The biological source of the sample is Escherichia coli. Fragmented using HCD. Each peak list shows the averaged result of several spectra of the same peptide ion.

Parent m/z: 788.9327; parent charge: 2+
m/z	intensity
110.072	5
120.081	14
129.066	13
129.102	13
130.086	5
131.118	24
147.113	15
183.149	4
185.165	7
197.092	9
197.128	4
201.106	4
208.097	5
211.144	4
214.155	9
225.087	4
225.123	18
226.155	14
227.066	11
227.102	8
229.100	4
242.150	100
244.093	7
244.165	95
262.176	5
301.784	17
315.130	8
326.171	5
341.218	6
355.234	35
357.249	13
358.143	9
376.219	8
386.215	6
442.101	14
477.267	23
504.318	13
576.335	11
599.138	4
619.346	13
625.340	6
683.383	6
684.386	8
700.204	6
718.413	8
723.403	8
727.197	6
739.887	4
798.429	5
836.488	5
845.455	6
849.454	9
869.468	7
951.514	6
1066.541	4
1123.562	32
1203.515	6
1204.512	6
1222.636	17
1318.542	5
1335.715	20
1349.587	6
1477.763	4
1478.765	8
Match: IQLVGDDLFVTNT[+14.0157]K - high
Modifications: methylation on T13; Calculated monoisotopic mass: 1575.8508 Da; Cleavages seen: 12 of 13; Taxon: Escherichia coli; Order not fixed by the main ion series: I1-Q2
Fragment assignments: 242.150 b2, 244.165 y2-H2O, 355.234 b3, 1123.562 y10, 477.267 y4, 1335.715 y12, 225.123 b2-NH3, 1222.636 y11, 147.113 y1, 120.081 immonium F, 129.102 y1-H2O, 576.335 y5, 214.155 a2, 376.219 y3, 723.403 y6, 951.514 y8, 341.218 internal QLV, 130.086 y1-NH3, 836.488 y7, 262.176 y2, 1066.541 y9